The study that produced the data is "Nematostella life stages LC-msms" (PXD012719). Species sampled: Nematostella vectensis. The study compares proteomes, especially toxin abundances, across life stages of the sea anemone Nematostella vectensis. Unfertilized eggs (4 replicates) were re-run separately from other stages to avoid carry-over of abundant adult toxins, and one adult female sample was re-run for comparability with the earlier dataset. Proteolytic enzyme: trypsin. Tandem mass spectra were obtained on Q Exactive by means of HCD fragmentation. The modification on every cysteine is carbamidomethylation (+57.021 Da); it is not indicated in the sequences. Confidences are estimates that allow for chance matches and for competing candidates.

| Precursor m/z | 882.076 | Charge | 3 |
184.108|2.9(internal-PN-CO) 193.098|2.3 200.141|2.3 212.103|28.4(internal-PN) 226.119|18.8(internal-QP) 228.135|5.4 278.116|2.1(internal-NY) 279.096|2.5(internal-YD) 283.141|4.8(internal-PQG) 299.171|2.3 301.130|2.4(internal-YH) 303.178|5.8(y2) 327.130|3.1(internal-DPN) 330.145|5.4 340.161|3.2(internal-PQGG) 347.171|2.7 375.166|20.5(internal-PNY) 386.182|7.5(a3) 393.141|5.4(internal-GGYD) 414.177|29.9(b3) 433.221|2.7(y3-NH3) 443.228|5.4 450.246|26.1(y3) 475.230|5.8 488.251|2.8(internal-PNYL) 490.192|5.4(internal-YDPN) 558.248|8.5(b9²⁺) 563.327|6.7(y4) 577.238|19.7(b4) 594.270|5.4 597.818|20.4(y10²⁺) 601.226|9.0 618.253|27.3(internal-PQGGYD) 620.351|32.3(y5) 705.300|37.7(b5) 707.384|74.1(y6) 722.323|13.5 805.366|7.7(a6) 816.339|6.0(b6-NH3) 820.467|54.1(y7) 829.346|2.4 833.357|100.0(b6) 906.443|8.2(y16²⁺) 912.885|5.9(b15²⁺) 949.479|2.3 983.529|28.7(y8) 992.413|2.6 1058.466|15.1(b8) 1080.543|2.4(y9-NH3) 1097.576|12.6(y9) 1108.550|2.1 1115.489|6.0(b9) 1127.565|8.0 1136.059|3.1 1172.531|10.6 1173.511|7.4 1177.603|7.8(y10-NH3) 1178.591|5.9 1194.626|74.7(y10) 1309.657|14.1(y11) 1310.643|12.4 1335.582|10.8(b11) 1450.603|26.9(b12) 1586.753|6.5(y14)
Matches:
1. (ac)-AYHYQQPQGGYDPNYLSGIFQR (very high, 99%)
Calculated monoisotopic mass: 2643.2143 Da; Matched intensity: 87%; Cleavages seen: 16 of 21; Source protein: EF-hand domain-containing protein (NEMVEDRAFT_v1g236562, A7RRG9); Position in protein: 2-23; Protein's organism: Nematostella vectensis; Precursor neutral mass: 2643.206 Da